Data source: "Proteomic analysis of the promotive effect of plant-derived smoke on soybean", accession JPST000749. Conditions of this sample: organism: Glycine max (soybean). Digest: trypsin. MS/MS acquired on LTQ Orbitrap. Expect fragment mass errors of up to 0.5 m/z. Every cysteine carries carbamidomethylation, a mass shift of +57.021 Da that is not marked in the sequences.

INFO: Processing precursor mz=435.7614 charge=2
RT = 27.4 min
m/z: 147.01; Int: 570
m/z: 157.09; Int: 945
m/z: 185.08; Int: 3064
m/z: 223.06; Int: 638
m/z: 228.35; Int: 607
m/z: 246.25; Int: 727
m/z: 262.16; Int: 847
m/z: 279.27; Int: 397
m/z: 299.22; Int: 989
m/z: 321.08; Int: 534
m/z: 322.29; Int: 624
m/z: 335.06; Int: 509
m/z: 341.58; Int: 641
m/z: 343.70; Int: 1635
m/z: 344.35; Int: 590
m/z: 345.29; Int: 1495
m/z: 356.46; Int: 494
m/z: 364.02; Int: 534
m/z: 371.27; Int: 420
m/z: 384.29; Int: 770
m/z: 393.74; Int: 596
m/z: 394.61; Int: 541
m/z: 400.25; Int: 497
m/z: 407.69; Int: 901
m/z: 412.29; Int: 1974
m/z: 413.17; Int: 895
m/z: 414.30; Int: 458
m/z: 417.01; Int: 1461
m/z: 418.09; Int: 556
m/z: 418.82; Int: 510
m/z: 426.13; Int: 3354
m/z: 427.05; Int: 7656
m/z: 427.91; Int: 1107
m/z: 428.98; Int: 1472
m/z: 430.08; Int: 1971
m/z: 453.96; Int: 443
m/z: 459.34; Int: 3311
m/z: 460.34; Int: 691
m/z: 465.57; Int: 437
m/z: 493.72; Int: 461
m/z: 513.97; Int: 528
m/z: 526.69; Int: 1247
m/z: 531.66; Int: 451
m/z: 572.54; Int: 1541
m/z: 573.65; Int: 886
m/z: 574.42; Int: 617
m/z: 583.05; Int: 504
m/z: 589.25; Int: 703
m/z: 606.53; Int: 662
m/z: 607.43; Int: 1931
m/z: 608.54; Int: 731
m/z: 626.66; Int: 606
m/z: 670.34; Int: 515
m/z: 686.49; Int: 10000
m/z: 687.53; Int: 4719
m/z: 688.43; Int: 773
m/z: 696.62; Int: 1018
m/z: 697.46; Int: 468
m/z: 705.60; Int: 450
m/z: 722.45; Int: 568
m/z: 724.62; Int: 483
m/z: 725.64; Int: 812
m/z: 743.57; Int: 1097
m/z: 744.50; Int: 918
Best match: AININGLR
How sure: medium
Lower-ranked matches: LANLNVAR, very low
Neutral mass: 869.508 Da
Annotated peaks, taking the likeliest candidate:
- y6, 686.49
- parent-H2O^2, 427.05
- y6 M+1, 687.53
- y4, 459.34
- b2, 185.08
- b4, 412.29
- y6^2, 343.70
- y5, 572.54
- y3, 345.29
- b7, 696.62
- b3, 299.22
- y1-H2O or a2, 157.09
- a4, 384.29
- y4 M+1, 460.34
- b7 M+1, 697.46